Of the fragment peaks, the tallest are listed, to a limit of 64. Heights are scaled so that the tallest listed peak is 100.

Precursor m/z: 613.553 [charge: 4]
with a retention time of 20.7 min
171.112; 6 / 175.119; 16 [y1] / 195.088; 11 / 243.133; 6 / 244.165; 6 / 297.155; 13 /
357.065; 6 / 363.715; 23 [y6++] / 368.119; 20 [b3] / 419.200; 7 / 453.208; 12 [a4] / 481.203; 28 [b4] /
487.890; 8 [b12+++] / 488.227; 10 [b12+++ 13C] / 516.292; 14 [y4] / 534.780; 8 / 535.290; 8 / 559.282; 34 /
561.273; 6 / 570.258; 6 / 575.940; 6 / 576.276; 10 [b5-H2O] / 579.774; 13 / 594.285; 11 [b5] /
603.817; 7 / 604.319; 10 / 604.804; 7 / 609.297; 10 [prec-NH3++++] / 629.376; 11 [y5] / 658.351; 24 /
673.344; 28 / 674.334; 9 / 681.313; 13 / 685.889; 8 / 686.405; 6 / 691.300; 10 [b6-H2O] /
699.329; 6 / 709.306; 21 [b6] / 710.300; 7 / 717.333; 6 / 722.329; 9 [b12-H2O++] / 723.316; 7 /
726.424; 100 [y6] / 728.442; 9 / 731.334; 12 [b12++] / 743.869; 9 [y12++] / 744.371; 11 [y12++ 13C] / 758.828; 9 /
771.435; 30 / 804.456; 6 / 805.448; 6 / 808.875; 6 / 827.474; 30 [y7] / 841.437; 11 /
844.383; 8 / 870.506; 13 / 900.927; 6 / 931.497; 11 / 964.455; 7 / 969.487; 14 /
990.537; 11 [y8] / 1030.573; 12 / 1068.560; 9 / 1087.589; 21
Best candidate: (fo)-HSDIIDQKTEEHYTPLNNIR, 0.85
Modified residues: formylation on the N-terminus | Chemical formula: C105H163N31O37 | Calculated monoisotopic mass: 2450.1826 Da | Bonds covered: 11 of 19 | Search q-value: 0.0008 | From protein: 2-oxoglutarate dehydrogenase E1 component (sucA, A0A0H3C4B5) | Residues: 669-688 | Species: Caulobacter vibrioides | Observed mass: 2450.183 Da | Order not fixed by the main ion series: H1-D3, Q7-K8, T9-H12, N17-I19

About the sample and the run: Species: Caulobacter vibrioides NA1000. Digestion: trypsin. Spectra were recorded on Q Exactive using HCD fragmentation.